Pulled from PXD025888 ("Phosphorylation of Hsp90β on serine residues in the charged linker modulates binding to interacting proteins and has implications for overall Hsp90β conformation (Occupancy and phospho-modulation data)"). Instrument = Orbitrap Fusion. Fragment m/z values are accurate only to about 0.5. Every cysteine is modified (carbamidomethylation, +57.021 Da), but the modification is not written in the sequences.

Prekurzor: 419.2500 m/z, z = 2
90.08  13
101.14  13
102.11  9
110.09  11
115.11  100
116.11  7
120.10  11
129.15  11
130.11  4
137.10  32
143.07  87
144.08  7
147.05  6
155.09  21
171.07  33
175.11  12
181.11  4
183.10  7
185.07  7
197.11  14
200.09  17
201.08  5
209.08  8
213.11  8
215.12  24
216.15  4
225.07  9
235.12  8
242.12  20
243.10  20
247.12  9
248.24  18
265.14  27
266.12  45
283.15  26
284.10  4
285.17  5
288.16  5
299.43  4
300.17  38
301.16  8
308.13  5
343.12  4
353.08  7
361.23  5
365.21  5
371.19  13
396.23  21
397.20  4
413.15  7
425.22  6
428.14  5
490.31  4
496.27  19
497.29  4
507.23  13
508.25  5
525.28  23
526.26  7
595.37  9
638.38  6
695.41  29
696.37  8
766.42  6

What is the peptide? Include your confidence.
1. AAGIEIQK(+8) (confident)

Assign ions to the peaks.
155.09 y1; 283.15 y2; 396.23 y3; 525.28 y4; 638.38 y5; 695.41 y6; 766.42 y7; 143.07 b2; 200.09 b3; 137.10 y1-H2O; 265.14 y2-H2O; 266.12 y2-NH3; 507.23 y4-H2O; 115.11 a2; 285.17 a4; 397.20 y3 isotope; 526.26 y4 isotope; 696.37 y6 isotope